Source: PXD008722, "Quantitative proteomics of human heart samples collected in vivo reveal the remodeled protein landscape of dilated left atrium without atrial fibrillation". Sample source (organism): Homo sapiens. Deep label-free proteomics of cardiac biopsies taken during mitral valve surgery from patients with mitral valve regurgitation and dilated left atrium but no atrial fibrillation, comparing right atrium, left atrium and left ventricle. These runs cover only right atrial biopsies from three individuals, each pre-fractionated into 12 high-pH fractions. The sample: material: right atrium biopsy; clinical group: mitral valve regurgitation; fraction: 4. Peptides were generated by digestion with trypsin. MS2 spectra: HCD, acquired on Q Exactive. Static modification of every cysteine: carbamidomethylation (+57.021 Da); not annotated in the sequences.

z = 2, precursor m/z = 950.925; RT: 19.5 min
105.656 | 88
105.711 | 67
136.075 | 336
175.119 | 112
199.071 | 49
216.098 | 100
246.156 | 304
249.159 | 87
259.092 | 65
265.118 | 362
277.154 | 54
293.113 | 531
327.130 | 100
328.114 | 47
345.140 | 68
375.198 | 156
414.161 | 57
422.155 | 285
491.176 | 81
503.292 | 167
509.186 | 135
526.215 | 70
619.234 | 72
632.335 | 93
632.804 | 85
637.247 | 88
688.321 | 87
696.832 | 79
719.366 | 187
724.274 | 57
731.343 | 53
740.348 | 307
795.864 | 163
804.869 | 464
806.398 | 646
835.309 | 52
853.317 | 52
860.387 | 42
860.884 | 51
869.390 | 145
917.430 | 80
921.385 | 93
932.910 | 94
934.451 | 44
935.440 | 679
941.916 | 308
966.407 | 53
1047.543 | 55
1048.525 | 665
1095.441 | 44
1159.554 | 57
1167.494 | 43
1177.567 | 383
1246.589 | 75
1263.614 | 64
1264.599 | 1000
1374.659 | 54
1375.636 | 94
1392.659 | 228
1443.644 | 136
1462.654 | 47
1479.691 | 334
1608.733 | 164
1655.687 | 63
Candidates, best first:
1) YEESQSELESSQ[Deamidated]KEAR: 99%
Chemical formula: C77H121N21O35
Monoisotopic mass: 1899.8334 Da
Explained intensity: 90%
Backbone bonds with an ion: 15 of 15
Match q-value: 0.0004
Order taken from the database: none
Marked peaks:
m/z 136.08: imm(Y)
m/z 175.12: y1
m/z 216.10: internal SQ
m/z 246.16: y2
m/z 259.09: internal EE
m/z 265.12: a2
m/z 293.11: b2
m/z 327.13: internal ESQ-H2O
m/z 345.14: internal ESQ
m/z 375.20: y3
m/z 422.16: b3
m/z 491.18: b4-H2O
m/z 503.29: y4
m/z 509.19: b4
m/z 619.23: b5-H2O
m/z 632.34: y5
m/z 632.80: y11(2+)
m/z 637.25: b5
m/z 688.32: y12-NH3(2+)
m/z 696.83: y12(2+)
m/z 719.37: y6
m/z 724.27: b6
m/z 731.34: y13-H2O(2+)
m/z 740.35: y13(2+)
m/z 795.86: y14-H2O(2+)
m/z 804.87: y14(2+)
m/z 806.40: y7
m/z 835.31: b7-H2O
m/z 853.32: b7
m/z 860.39: y15-H2O(2+)
m/z 860.88: y15-NH3(2+)
m/z 869.39: y15(2+)
m/z 917.43: y8-H2O
m/z 935.44: y8
m/z 941.92: parent-H2O(2+)
m/z 966.41: b8
m/z 1048.53: y9
m/z 1095.44: b9
m/z 1159.55: y10-H2O
m/z 1177.57: y10
m/z 1246.59: y11-H2O
m/z 1264.60: y11
m/z 1374.66: y12-H2O
m/z 1375.64: y12-NH3
m/z 1392.66: y12
m/z 1462.65: y13-NH3
m/z 1479.69: y13
m/z 1608.73: y14
m/z 1655.69: b14